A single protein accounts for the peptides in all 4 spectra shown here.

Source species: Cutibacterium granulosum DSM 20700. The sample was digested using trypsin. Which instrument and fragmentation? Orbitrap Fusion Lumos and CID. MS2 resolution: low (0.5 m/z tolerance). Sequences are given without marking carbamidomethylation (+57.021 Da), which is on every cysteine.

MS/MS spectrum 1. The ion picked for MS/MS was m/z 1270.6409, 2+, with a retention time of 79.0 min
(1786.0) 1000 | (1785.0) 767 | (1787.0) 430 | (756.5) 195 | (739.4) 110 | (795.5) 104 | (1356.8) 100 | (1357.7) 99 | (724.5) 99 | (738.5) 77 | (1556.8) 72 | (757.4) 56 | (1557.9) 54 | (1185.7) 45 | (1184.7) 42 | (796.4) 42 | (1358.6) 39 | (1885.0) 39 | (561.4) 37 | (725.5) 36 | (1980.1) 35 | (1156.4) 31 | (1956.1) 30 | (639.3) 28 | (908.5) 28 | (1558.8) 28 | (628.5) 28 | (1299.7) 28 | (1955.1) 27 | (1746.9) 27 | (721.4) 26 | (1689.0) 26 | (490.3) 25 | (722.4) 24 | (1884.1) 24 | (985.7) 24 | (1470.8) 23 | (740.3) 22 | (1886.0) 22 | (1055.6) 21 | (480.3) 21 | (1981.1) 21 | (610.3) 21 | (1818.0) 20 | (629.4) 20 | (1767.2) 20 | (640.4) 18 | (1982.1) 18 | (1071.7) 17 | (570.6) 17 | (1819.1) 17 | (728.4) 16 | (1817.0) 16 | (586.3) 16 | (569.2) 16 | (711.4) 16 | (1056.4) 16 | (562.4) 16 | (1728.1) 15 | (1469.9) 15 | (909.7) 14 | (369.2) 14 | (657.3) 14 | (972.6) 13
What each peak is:
490.3	y4
561.4	y5
562.4	y5 isotope
639.3	b6-H2O
724.5	y6
725.5	y6 isotope
738.5	b7-H2O
739.4	b7-NH3
740.3	b7-NH3 isotope
756.5	b7
757.4	b7 isotope
795.5	y7
796.4	y7 isotope
908.5	y8
909.7	y8 isotope
1055.6	y9
1056.4	y9 isotope
1156.4	y21 2+
1299.7	y11
1356.8	y12
1357.7	y12 isotope
1556.8	y14
1557.9	y14 isotope
1785.0	y16
1786.0	y16 isotope
1817.0	b17
1818.0	b17 isotope
1884.1	y17
1955.1	y18
1956.1	y18 isotope
1980.1	b18
1981.1	b18 isotope
Top candidate: TQLQDAVPMSLGDEFIAYATTLR - high, 99%

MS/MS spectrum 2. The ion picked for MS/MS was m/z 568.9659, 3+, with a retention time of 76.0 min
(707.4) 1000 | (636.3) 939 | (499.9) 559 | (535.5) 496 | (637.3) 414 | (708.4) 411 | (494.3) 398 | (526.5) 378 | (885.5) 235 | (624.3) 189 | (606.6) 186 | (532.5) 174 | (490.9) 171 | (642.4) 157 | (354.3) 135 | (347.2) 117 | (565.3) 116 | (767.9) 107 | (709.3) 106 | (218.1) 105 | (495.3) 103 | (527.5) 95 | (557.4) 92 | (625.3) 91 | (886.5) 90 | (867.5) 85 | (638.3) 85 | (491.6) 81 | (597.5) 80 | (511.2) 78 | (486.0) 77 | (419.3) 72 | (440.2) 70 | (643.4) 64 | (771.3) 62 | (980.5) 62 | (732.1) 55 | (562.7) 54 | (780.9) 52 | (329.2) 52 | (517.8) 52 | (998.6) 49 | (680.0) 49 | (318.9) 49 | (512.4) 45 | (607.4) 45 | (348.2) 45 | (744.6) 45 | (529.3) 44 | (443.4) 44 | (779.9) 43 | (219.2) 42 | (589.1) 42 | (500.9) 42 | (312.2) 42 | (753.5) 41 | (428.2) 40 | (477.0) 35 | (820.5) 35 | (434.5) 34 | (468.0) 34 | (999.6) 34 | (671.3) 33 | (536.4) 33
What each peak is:
218.1	y2
312.2	b3-H2O
347.2	y3
354.3	y7 2+
443.4	b8 2+
490.9	b9-H2O 2+
494.3	y4
495.3	y4 isotope
499.9	b9 2+
526.5	b10-H2O 2+
529.3	b5
532.5	y10 2+
535.5	b10 2+
565.3	y5
606.6	b12 2+
624.3	y12 2+ or b6-H2O
636.3	y6
637.3	y6 isotope
642.4	b6
643.4	b6 isotope
707.4	y7
708.4	y7 isotope
732.1	y14 2+
744.6	b14 2+
820.5	y8
867.5	b8-H2O
885.5	b8
886.5	b8 isotope
980.5	b9-H2O
998.6	b9
999.6	b9 isotope
Top candidate: ELSQAIENLAAAFEAK - high, 99%

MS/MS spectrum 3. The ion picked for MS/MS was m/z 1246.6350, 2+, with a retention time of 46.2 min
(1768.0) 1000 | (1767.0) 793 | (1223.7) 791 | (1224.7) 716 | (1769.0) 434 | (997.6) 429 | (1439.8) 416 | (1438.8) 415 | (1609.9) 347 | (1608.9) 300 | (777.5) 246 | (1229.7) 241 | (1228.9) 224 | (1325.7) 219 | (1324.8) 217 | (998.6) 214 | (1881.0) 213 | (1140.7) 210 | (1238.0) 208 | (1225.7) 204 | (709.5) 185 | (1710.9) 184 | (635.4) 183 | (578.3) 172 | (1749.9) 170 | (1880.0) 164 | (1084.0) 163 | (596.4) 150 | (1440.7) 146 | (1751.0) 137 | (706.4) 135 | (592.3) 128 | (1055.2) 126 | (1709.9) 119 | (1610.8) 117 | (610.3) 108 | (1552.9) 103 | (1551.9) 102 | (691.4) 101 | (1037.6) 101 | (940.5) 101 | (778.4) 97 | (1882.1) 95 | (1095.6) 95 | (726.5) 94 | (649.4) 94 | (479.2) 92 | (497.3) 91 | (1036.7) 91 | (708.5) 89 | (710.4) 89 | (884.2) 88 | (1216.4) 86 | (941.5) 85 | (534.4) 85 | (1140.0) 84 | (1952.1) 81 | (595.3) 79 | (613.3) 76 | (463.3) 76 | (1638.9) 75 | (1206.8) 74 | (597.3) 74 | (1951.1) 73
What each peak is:
463.3	y3
534.4	y4
595.3	b7-H2O
596.4	b7-NH3
597.3	b7-NH3 isotope
613.3	b7
635.4	y5
706.4	y6
708.5	b8-H2O
709.5	b8-NH3
710.4	b8-NH3 isotope
726.5	b8
777.5	y7
778.4	y7 isotope
884.2	y17 2+
940.5	y8
997.6	y9
998.6	y9 isotope
1036.7	b12-H2O
1037.6	b12-NH3
1055.2	y21 2+
1206.8	y11-NH3
1223.7	y11
1224.7	y11 isotope
1238.0	p-H2O 2+
1324.8	y12
1325.7	y12 isotope
1438.8	y13
1439.8	y13 isotope
1551.9	y14
1552.9	b17
1608.9	y15
1609.9	y15 isotope
1709.9	y16
1749.9	y17-NH3
1751.0	y17-NH3 isotope
1767.0	y17
1768.0	y17 isotope
1880.0	y18
1881.0	y18 isotope
1951.1	y19
1952.1	y19 isotope
Top candidate: VNLGGTAIGTGINTPEGYAATACRK - high, 99%

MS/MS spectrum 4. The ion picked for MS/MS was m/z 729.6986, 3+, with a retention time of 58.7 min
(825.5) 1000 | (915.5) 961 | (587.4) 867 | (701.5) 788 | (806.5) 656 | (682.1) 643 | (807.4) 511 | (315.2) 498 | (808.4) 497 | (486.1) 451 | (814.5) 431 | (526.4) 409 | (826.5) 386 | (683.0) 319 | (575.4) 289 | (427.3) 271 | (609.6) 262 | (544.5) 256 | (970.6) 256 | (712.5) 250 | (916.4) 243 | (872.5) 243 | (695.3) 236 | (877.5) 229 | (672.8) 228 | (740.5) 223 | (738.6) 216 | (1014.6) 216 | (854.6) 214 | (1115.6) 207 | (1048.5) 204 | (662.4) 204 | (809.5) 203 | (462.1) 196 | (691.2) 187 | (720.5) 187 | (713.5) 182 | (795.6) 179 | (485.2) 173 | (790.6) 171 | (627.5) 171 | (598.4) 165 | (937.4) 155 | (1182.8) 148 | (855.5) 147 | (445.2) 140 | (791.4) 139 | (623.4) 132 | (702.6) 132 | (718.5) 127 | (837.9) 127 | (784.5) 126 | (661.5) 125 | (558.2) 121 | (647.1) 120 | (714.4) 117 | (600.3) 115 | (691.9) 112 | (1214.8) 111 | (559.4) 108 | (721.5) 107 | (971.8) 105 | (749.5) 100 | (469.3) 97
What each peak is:
315.2	y3
485.2	b5
526.4	b10 2+
575.4	y5
598.4	b6
647.1	b12-H2O 2+
662.4	y6
682.1	y13 2+
712.5	b7
738.6	y14 2+
749.5	y7
795.6	y15 2+
806.5	y8
825.5	b8
826.5	b8 isotope
854.6	b17-H2O 2+
877.5	y9
1182.8	b11
Top candidate: AGLNEINLPEMQAGSSIM[Oxidation]PAK - high, 99%

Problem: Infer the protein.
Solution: Aspartate ammonia-lyase (aspA, U1EXG3).

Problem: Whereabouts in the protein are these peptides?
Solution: ELSQAIENLAAAFEAK (73-88), TQLQDAVPMSLGDEFIAYATTLR (101-123), VNLGGTAIGTGINTPEGYAATACRK (139-163), AGLNEINLPEMQAGSSIMPAK (218-238).

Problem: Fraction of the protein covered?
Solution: Covered residues: 85/407 (21%).